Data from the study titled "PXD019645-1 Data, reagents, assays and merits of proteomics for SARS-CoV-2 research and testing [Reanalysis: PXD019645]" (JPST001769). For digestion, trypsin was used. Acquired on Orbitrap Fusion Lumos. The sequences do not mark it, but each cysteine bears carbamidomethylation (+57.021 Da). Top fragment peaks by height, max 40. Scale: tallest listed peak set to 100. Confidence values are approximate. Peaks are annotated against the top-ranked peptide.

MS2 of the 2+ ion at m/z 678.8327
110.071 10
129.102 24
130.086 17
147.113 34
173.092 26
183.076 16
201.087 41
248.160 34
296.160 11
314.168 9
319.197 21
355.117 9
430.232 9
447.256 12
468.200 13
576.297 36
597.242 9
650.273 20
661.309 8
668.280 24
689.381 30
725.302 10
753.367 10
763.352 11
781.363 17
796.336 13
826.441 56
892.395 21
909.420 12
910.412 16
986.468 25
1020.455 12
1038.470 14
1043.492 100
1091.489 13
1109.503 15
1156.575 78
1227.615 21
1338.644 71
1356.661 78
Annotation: {"y(1) +K": 147.11, "y(2) +T": 248.16, "y(3) +A": 319.20, "y(4) +Q": 447.26, "y(5) +E": 576.30, "y(6) +I": 689.38, "y(7) +H": 826.44, "y(8) +C": 986.47, "y(9) +G": 1043.49, "y(10) +L": 1156.58, "y(11) +A": 1227.62, "b(2) +EA": 201.09, "b(3) +L": 314.17, "b(6) +GCH": 668.28, "b(7) +I": 781.36, "b(8) +E": 910.41, "b(9) +Q": 1038.47, "b(10) +A": 1109.50, "y(1)-18": 129.10, "y(1)-17": 130.09, "y(4)-17": 430.23, "b(2)-18": 183.08, "b(3)-18": 296.16, "b(6)-18": 650.27, "b(7)-18": 763.35, "b(8)-18": 892.40, "b(9)-18": 1020.46, "b(10)-18": 1091.49, "a(2)": 173.09, "a(7)": 753.37, "precursor": 1356.66, "GCH internal": 355.12, "LGCH internal": 468.20, "H immonium": 110.07}
Candidate: EALGCHIEQATK
Probability correct: 99%
Modified residues: only the fixed ones | Calculated monoisotopic mass: 1355.6503 Da | Precursor mass error: +0.4 ppm | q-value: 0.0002 | Order not shown by the fragments: none